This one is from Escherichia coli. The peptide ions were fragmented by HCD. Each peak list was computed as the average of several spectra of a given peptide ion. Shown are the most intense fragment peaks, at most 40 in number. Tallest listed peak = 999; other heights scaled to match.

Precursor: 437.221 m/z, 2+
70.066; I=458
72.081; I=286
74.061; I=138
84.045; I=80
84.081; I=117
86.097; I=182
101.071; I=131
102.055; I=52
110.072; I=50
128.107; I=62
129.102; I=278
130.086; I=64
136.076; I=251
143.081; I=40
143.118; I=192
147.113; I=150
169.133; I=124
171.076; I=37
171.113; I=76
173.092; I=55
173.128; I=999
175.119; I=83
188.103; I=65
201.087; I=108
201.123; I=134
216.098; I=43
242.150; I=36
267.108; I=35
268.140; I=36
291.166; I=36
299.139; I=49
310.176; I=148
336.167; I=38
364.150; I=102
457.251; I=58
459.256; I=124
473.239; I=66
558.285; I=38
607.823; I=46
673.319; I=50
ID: TVAEYYK
Probability correct: 0.99
Elemental formula: C41H60N8O13
Calculated monoisotopic mass: 872.4280 Da
Share of listed intensity explained: 65%
Bonds covered: 4 of 6
Order not shown by the fragments: T1-V2, A3-E4
Peak assignments:
imm V 72.081
a1+ 74.061
imm E-H2O 84.045
imm K-NH3 84.081
imm E 102.055
y1-H2O+ 129.102
y1-NH3+ 130.086
imm Y 136.076
internal VA-CO 143.118
y1+ 147.113
internal VA 171.113
internal AE-CO 173.092
a2+ 173.128
internal AE 201.087
b2+ 201.123
y2+ 310.176
internal AEY 364.150
y3+ 473.239
y5+ 673.319